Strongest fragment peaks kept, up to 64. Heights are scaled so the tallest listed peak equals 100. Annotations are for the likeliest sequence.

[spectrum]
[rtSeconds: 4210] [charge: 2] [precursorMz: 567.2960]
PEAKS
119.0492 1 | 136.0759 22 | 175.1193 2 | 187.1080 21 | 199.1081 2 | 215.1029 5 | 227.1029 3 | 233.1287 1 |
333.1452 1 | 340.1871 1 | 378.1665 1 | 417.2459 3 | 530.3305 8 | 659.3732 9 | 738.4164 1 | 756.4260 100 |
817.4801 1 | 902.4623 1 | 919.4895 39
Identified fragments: imm(Y) = 136.0759 | y1 = 175.1193 | a2 = 187.1080 | PE-CO internal = 199.1081 | b2 = 215.1029 | PE internal = 227.1029 | PEI internal = 340.1871 | b3 = 378.1665 | y3 = 417.2459 | y4 = 530.3305 | y5 = 659.3732 | y6-H2O = 738.4164 | y6 = 756.4260 | y7-NH3 = 902.4623 | y7 = 919.4895
Proposed sequence: DVYPEIIER - 0.99
Modifications: none; Molecular formula: C51H80N12O17; Monoisotopic mass: 1132.5764 Da; Error: +0.9 ppm; Bonds covered: 6 of 8; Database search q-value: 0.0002; Measured neutral mass: 1132.577 Da

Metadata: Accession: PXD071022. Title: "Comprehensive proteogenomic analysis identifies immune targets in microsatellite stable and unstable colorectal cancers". The sample was obtained from Homo sapiens. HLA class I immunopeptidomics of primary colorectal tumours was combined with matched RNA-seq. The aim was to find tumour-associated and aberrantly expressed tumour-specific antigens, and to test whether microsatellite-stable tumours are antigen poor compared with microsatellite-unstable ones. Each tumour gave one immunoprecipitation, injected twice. Sample details: material: primary tumor tissue (colon); clinical group: colorectal adenocarcinoma; extract: HLA class I peptides (W6/32 immunoprecipitation). Digestion enzyme: none used. Mass spectrometer used: Orbitrap Ascend.